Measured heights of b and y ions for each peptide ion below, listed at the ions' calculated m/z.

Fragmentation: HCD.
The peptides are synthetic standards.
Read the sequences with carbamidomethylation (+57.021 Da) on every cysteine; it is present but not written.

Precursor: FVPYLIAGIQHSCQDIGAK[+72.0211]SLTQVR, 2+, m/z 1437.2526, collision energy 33
175.119 46 y1
402.246 14 y3
503.294 24 y4
507.260 16 b4
620.344 41 b5
703.410 29 y6
733.428 16 b6
903.526 21 y7
974.563 16 y8
974.571 16 b9
1031.584 69 y9
1144.668 100 y10
1259.695 30 y11

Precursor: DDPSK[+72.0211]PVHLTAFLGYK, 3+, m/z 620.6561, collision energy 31
147.113 54 y1
231.061 68 b2
310.176 22 y2
328.114 5 b3
367.198 100 y3
400.221 1 y7^2
415.146 1 b4
456.763 4 y8^2
480.282 19 y4
525.293 45 y9^2
574.827 8 y10^2
615.262 2 b5
623.353 72 y11^2
627.350 17 y5
698.387 28 y6
723.411 39 y12^2
766.927 66 y13^2
799.435 80 y7
811.383 1 b7
815.454 75 y14^2
912.519 51 y8
948.442 1 b8
1049.578 31 y9
1148.646 5 y10
1245.699 55 y11
1532.847 1 y13

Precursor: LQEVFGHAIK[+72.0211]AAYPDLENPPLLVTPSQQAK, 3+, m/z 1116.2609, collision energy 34
147.113 12 y1
218.150 10 y2
242.150 13 b2
561.299 11 y5
598.327 12 b10^2
639.874 78 y12^2
658.352 100 y6
759.400 71 y7
811.410 19 b7
858.468 29 y8
882.447 23 b8
971.552 26 y9
995.531 48 b9
1181.689 61 y11
1195.647 31 b10
1266.684 32 b11
1268.687 12 y23^2
1278.742 90 y12
1337.721 59 b12
1500.785 53 b13

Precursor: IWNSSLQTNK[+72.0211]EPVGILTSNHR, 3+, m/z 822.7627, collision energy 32
175.119 68 y1
300.171 85 b2
414.214 12 b3
449.249 20 y8^2
501.246 16 b4
513.253 15 y4
547.309 46 y10^2
611.831 5 y11^2
614.300 31 y5
622.817 1 b10^2
701.362 2 b6
727.385 65 y6
785.399 5 b13^2
819.434 24 y14^2
829.420 1 b7
840.469 22 y7
870.452 3 b15^2
883.463 13 y15^2
897.490 59 y8
977.518 1 b17^2
983.521 2 y17^2
996.559 9 y9
1084.059 19 y19^2
1093.611 100 y10
1222.654 25 y11
1244.627 6 b10
1422.770 3 y12
1637.861 3 y14

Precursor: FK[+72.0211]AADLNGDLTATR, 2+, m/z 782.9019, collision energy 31
175.119 17 y1
276.167 8 y2
347.204 6 y3
348.192 60 b2
367.196 1 y7^2
419.229 36 b3
448.251 7 y4
490.266 5 b4
559.280 1 b10^2
561.336 18 y5
605.293 8 b5
676.362 5 y6
709.368 2 y13^2
718.377 4 b6
733.384 10 y7
832.420 1 b7
847.427 23 y8
889.441 1 b8
960.511 27 y9
1004.468 2 b9
1075.538 33 y10
1146.575 32 y11
1217.612 100 y12
1218.600 39 b11
1417.728 1 y13

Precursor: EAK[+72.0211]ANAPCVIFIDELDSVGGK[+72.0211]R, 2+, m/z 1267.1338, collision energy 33
175.119 46 y1
401.203 81 b3
472.240 23 b4
489.278 56 y4
657.320 43 b6
675.378 84 y6
790.405 21 y7
903.489 21 y8
1032.532 53 y9
1147.559 85 y10
1260.643 41 y11
1407.711 100 y12
1520.796 58 y13
1619.864 16 y14